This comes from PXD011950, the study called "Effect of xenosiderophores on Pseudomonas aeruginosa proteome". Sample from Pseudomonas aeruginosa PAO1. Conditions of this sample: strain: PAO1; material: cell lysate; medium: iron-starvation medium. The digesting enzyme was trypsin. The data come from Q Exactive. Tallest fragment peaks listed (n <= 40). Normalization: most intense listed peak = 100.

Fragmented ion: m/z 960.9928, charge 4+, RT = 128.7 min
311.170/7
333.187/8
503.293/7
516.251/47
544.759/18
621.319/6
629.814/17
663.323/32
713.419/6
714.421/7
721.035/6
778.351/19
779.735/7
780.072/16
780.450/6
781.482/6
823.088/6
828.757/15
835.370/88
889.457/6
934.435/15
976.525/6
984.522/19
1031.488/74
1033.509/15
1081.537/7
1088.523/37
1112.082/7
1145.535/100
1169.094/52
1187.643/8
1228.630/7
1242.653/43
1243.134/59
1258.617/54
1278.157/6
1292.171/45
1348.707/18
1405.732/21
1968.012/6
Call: [Gln->pyro-Glu]-QVLPAELLHKDTQFHINPTGNFVIGGPVGDC[Carbamidomethyl]GLTGR
Reliability: probable
Modifications: cyclisation to pyroglutamate on the N-terminus and carbamidomethylation on C31 | Chemical formula: C171H266N48O51S | Calculated mass: 3839.9417 Da | Mass error: +0.1 ppm | Matched intensity: 79% | Backbone bonds with an ion: 15 of 35 | Protein match: S-adenosylmethionine synthase (metK, Q9I5Z0) | Location: 211-246 | Protein's organism: Pseudomonas aeruginosa | Measured neutral mass: 3839.942 Da
Marked peaks:
mz,ion
333.187,y3
503.293,y5
663.323,y6
778.351,y7
835.370,y8
934.435,y9
1031.488,y10
516.251,y10^2
1088.523,y11
544.759,y11^2
1145.535,y12
1258.617,y13
629.814,y13^2
621.319,b6
1968.012,b17
984.522,b17^2
1112.082,b20^2
1169.094,b21^2
779.735,b21^3
828.757,b22^3
1292.171,b23^2
1348.707,b24^2
1405.732,b26^2
311.170,internal GGPV
780.072,b21^3 M+1